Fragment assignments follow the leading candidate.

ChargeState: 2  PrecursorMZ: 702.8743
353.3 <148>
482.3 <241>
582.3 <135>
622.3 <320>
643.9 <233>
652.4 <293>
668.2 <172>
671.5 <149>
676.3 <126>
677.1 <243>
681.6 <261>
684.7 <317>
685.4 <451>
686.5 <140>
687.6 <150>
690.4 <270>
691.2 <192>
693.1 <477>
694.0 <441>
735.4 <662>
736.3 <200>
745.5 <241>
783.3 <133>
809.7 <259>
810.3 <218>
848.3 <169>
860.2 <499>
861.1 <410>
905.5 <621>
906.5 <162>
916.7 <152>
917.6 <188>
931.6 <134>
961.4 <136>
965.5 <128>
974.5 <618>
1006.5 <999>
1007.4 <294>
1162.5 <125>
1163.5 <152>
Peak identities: y5 at 622.3; y6 at 735.4; y7 at 848.3; y8 at 905.5; y9 at 1006.5; y11 at 1162.5; b8 at 783.3; b5-H2O at 482.3; b7-H2O at 652.4; y6 iso1 at 736.3; y8 iso1 at 906.5; y9 iso1 at 1007.4
Matches:
#1 EIGVTGIIC(+57.02)DSLK (confidence 0.99)
PTMs: carbamidomethylation on C9 | Monoisotopic mass: 1403.7330 Da | Error: +0.7 ppm | Explained intensity: 37% | Bonds covered: 6 of 12 | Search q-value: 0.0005 | Order taken from the database: E1-I2, G3-V4, C9-K13

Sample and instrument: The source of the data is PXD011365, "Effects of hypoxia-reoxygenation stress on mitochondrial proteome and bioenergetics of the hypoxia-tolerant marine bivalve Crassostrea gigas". This one is from Magallana gigas. Experimental condition: material: gill mitochondria; extract: phosphoprotein-enriched mitochondrial proteins. Proteins were cut into peptides with trypsin. Dissociation method: CID. Fragment masses are of low resolution, good to about 0.5 m/z.